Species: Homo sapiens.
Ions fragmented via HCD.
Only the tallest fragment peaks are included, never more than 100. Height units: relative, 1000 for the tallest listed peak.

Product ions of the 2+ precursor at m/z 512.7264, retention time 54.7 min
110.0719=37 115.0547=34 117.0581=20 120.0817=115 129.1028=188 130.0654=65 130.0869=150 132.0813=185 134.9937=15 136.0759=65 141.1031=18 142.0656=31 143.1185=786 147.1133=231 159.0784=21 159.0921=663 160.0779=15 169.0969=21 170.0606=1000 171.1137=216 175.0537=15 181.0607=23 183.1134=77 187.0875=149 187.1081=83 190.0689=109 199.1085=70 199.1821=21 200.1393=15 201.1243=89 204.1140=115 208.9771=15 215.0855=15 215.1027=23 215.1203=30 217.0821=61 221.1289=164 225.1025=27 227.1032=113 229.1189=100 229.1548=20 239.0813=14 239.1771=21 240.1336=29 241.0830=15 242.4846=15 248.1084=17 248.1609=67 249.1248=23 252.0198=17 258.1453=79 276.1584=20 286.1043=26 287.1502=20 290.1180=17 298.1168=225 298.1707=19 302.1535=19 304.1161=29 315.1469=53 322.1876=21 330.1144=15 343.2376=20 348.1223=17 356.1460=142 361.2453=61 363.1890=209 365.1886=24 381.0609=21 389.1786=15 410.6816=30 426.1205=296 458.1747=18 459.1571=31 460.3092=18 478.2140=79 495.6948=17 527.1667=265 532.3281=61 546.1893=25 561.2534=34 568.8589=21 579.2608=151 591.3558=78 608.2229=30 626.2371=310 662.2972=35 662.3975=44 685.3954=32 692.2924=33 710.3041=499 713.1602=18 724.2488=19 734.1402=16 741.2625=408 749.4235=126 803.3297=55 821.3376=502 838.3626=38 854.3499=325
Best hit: WQMTDSEK - confident
Modified residues: none | Elemental formula: C43H65N11O16S | Calculated monoisotopic mass: 1023.4331 Da | Mass error: +5.0 ppm | Share of listed intensity explained: 33% | Bond coverage: 7 of 7 | Protein match: F-box/LRR-repeat protein 14 (FBXL14, Q8N1E6) | Position in protein: 391-398 | Organism: Homo sapiens | Neutral mass: 1023.438 Da
Fragment annotation: 129.1028: y1-H2O+; 130.0869: y1-NH3+; 147.1133: y1+; 159.0921: imm. W; 258.1453: y2-H2O+; 276.1584: y2+; 286.1043: int. TDS-H2O; 287.1502: a2+; 298.1168: b2-NH3+; 304.1161: int. TDS; 315.1469: b2+; 330.1144: int. MTD-H2O; 348.1223: int. MTD; 363.1890: y3+; 410.6816: y7-H2O++; 478.2140: y4+; 561.2534: y5-H2O+; 579.2608: y5+; 692.2924: y6-H2O+; 710.3041: y6+; 821.3376: y7-NH3+; 838.3626: y7+